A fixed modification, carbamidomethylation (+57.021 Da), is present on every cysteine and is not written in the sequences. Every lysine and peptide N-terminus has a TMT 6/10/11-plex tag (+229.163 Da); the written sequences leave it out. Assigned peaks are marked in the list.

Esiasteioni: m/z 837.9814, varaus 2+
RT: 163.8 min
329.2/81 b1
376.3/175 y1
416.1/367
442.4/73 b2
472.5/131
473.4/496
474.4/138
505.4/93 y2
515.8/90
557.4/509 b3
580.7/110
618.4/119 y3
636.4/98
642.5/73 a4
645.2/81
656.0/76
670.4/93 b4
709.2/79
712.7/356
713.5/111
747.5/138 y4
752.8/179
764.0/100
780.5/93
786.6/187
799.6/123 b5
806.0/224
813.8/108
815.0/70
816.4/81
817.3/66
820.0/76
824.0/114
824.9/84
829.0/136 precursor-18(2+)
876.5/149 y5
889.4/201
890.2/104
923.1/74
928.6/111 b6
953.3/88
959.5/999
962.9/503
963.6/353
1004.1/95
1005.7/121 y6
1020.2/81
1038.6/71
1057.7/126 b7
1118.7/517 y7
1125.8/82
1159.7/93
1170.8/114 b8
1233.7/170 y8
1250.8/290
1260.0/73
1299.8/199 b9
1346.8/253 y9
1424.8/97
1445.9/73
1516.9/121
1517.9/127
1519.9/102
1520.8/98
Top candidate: VLDLEEELEK, secure, 99%
Modified residues: only the fixed ones | Calculated monoisotopic mass: 1673.9493 Da | Share of listed intensity explained: 32% | Bonds covered: 9 of 9 | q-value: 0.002 | Protein match: PH and SEC7 domain-containing protein 4 (PSD4, Q8NDX1) | Taxon: Homo sapiens | Observed mass: 1673.948 Da | Termini: one end was not made by the enzyme

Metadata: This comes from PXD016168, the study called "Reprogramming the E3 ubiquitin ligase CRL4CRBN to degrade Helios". Organism of origin: Homo sapiens. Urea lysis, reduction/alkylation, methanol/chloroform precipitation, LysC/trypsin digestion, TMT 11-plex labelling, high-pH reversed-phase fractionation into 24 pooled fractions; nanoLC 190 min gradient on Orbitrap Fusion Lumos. Sample conditions: run type: fraction series; strain: Jurkat; material: cells; health: T-cell acute lymphoblastic leukemia cell line; time: 4 hours; tmt channels: vehicle (DMSO) x3, ALV1 1 µM, ALV2 1 µM; fraction: 12. Protease: trypsin. Acquisition: CID on Orbitrap Fusion Lumos. Fragment m/z values are accurate only to about 0.5.